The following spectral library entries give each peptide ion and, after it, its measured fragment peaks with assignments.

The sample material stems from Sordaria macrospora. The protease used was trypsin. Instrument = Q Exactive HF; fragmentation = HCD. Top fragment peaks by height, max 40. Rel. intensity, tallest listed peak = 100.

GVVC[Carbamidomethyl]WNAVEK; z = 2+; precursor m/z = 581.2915
84.082(11) immonium K-NH3;86.046(5);86.097(12);104.614(5);115.448(5);117.103(20);129.103(100) a2;130.087(5) y1-NH3
133.044(8) immonium C(cam);136.076(6);143.118(6);147.113(6) y1;157.098(48) b2;211.146(5);232.111(6) internal VC[Carbamidomethyl]-CO;240.133(6)
256.166(10) b3;258.145(6) y2-H2O;260.106(9) internal VC[Carbamidomethyl];276.156(7) y2;305.107(6);319.123(8);372.167(17) internal WNA;375.228(9) y3
383.332(5);385.964(5);446.261(10) y4;461.158(6) internal C[Carbamidomethyl]WN;532.197(11) internal C[Carbamidomethyl]WNA;560.307(16) y5;746.384(40) y6;747.398(6)
906.412(37) y7;1005.474(9) y8
Estimated probability: 99%

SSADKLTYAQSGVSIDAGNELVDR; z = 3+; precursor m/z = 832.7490
173.129(18) internal SI-CO;175.071(16) b2;175.119(60) y1;200.104(14) internal AQ;201.122(9) internal SI;222.968(20);224.205(9);270.047(10)
305.082(14);305.117(9);389.211(9) y3;602.311(11) b6;605.139(18);802.408(74) y7;866.419(18) b8;873.443(81) y8
874.435(16);937.464(16) b9;988.469(100) y9;1101.553(32) y10;1188.583(94) y11;1344.676(11) y13;1347.010(9);1348.530(8)
1431.694(10) y14
Estimated probability: 99%